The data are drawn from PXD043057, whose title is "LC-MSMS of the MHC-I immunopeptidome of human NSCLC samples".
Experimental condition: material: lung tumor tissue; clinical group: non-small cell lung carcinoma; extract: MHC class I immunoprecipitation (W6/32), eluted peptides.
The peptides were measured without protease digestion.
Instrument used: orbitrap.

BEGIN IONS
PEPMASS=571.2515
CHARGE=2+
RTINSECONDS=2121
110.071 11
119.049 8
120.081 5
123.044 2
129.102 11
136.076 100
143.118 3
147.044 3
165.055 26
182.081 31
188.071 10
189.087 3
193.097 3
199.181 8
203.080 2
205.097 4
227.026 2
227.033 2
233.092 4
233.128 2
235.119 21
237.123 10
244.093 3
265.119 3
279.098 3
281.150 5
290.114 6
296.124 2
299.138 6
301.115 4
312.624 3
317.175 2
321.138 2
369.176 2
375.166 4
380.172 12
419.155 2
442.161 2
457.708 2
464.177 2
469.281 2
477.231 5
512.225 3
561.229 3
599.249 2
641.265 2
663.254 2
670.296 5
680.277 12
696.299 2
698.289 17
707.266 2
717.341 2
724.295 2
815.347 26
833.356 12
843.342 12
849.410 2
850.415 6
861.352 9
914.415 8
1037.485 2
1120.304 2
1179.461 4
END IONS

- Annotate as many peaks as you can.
  182.081 is y1+ +Y, 281.150 is y2+ +V, 235.119 is b2+ +HP, 512.225 is b4+ +YN, 641.265 is b5+ +E, 321.138 is b5++, 698.289 is b6+ +G, 861.352 is b7+ +Y, 380.172 is b3-H2O+, 312.624 is b5-NH3++, 680.277 is b6-H2O+, 843.342 is b7-H2O+, 670.296 is a6+, 833.356 is a7+, 244.093 is internal-NE, 301.115 is internal-NEG, 375.166 is internal-PYN, 464.177 is internal-YNEG, 561.229 is internal-PYNEG, 724.295 is internal-PYNEGY, 110.071 is imm. H, 136.076 is imm. Y

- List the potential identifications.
  HPYNEGYVY - confident

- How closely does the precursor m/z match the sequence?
  Expected m/z 571.2511; deviation +0.7 ppm.

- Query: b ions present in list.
  b2, b4, b5, b6 and b7.

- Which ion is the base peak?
  Peak at m/z 136.076, assigned imm. Y: the immonium ion of tyrosine.